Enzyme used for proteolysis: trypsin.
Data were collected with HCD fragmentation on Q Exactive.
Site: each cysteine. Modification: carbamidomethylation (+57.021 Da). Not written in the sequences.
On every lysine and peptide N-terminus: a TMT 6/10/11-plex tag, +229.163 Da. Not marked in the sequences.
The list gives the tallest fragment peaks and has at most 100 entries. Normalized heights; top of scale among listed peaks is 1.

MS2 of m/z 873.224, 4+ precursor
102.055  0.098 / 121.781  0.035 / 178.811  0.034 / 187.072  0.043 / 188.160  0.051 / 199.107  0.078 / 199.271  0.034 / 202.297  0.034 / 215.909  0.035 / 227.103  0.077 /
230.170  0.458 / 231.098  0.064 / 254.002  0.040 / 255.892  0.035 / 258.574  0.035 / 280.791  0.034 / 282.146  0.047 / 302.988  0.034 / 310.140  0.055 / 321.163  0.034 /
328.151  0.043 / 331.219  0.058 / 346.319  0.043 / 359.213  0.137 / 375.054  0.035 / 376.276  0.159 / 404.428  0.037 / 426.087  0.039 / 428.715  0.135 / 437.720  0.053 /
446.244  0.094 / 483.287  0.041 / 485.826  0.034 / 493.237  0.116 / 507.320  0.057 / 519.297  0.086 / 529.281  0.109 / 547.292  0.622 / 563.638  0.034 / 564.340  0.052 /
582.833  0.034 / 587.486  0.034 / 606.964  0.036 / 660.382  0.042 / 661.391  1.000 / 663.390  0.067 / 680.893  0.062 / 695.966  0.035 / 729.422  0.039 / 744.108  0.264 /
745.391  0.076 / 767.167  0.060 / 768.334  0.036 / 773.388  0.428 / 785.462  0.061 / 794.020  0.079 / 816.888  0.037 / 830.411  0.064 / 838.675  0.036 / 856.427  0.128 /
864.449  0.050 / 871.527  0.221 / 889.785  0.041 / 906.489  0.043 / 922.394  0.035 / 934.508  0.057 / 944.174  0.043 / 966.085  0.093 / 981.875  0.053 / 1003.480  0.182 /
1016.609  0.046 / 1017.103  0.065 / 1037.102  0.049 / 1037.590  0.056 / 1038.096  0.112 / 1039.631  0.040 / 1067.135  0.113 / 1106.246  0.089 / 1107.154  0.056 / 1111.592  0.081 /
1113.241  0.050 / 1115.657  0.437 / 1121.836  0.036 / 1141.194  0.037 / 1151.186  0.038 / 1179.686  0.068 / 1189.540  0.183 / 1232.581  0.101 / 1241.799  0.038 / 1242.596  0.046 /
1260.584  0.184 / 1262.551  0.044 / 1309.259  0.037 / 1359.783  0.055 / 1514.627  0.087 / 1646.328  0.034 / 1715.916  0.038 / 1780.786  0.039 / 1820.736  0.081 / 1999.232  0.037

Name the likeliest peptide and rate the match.
ESTPETEEGAPTTSEEKKPIPGMK
Probability correct: 99%

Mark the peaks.
immonium E 102.055; internal EG 187.072; internal TP 199.107; internal PE 227.103; intact tag 230.170; internal ET 231.098; internal TPE-H2O 310.140; internal TPE 328.151; a1 331.219; b1 359.213; y1 376.276; b2 446.244; y2 507.320; a3 519.297; b3-H2O 529.281; b3 547.292; y3 564.340; y4 661.391; y14^3 744.108; a5 745.391; b5 773.388; b6-H2O 856.427; y6 871.527; y11^2 966.085; y21^3 981.875; b7 1003.480; y12^2 1016.609; y12^2 iso1 1017.103; y13^2 1067.135; y14-NH3^2 1107.154; y14^2 1115.657; y15^2 1151.186; y16^2 1179.686; b9 1189.540; a10 1232.581; b10 1260.584

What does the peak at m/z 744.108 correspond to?
The identity of the m/z 744.108 peak is y14^3: the last 14 residues (PTTSEEKKPIPGMK), charge 3+.

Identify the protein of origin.
Small muscular protein (Smpx, Q9DC77), residues 35 to 58.